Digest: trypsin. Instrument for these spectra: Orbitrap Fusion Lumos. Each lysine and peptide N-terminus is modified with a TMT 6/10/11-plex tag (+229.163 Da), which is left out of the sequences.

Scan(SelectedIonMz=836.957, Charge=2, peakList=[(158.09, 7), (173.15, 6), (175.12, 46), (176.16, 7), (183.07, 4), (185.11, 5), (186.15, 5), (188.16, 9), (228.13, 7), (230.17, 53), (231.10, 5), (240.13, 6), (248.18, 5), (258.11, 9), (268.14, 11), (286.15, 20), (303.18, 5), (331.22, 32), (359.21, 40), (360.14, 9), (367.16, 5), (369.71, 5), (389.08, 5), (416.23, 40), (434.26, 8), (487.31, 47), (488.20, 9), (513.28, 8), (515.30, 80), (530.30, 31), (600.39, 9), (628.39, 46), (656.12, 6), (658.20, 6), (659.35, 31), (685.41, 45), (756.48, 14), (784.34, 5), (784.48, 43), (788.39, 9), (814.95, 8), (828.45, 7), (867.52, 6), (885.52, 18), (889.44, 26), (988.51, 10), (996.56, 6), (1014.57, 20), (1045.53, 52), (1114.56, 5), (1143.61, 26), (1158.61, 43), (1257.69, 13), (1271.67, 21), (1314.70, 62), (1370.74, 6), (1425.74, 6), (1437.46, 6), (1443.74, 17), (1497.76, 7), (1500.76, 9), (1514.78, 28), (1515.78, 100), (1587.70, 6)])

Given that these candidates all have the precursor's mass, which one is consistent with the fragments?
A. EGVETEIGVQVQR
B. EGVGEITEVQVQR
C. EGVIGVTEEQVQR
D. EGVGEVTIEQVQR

C, namely EGVIGVTEEQVQR.

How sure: firm
Assigned peaks:
- 175.12: y1
- 303.18: y2
- 530.30: y4
- 659.35: y5
- 788.39: y6
- 889.44: y7
- 988.51: y8
- 1045.53: y9
- 1158.61: y10
- 1257.69: y11
- 1314.70: y12
- 359.21: b1
- 416.23: b2
- 515.30: b3
- 628.39: b4
- 685.41: b5
- 784.48: b6
- 885.52: b7
- 1014.57: b8
- 1143.61: b9
- 1271.67: b10
- 1370.74: b11
- 158.09: y1-NH3
- 286.15: y2-NH3
- 513.28: y4-NH3
- 867.52: b7-H2O
- 996.56: b8-H2O
- 331.22: a1
- 487.31: a3
- 600.39: a4
- 756.48: a6
- 828.45: p-NH3++
- 228.13: internal QV
- 231.10: internal TE
- 258.11: internal EQ
- 360.14: internal TEE
- 488.20: internal TEEQ
- 230.17: cleaved tag